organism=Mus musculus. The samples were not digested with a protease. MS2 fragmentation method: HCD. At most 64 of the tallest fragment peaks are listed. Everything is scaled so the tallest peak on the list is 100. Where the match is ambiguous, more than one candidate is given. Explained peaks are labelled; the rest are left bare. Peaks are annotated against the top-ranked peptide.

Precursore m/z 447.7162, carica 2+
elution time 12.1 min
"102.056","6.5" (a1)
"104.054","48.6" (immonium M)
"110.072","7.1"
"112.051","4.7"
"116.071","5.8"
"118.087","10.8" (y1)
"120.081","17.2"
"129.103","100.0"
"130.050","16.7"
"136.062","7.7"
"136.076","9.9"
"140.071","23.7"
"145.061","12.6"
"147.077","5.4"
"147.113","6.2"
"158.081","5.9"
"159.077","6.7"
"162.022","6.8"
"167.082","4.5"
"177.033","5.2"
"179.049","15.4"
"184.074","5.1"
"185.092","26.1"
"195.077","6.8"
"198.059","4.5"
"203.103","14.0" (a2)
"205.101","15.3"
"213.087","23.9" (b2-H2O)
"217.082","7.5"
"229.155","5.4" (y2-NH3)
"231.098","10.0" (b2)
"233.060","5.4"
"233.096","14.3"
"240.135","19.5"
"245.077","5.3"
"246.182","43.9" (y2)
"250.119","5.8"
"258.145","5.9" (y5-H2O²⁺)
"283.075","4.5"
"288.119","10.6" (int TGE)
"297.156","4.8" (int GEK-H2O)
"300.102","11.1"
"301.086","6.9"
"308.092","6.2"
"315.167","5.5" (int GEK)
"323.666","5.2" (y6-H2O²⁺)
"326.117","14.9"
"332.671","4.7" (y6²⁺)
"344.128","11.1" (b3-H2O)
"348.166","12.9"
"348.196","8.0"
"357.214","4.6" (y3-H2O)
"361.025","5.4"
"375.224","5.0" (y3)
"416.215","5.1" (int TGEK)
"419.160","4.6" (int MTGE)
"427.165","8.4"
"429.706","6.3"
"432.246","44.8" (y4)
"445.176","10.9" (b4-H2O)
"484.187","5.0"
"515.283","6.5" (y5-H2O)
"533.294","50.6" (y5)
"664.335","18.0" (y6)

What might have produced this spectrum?
ETMTGEKV (0.99)

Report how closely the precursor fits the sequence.
Theoretical m/z = 447.7155, thus error = +1.6 ppm.

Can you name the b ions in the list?
b2.

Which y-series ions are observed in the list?
y1, y2, y3, y4, y5 and y6.